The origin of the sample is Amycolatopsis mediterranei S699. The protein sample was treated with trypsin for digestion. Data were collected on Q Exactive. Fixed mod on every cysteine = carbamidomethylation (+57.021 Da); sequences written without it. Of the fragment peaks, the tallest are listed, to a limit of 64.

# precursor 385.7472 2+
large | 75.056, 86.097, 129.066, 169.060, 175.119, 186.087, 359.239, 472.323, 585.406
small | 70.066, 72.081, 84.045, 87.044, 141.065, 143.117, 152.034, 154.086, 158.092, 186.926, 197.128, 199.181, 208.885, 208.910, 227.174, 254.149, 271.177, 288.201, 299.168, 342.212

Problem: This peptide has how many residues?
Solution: Residues: 7.

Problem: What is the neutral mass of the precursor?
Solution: By the relation M = (m/z − 1.00728) × 2, M is 769.480 Da.

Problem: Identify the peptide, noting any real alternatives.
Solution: GQLLALR, 0.99

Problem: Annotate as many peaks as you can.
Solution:
mz,ion
84.05,Imm-Q-NH3
86.10,Imm-L/I
158.09,a2
169.06,b2-NH3
175.12,y1
186.09,b2
199.18,int LL-CO
227.17,int LL
271.18,a3
288.20,y2
299.17,b3
342.21,y3-NH3
359.24,y3
472.32,y4
585.41,y5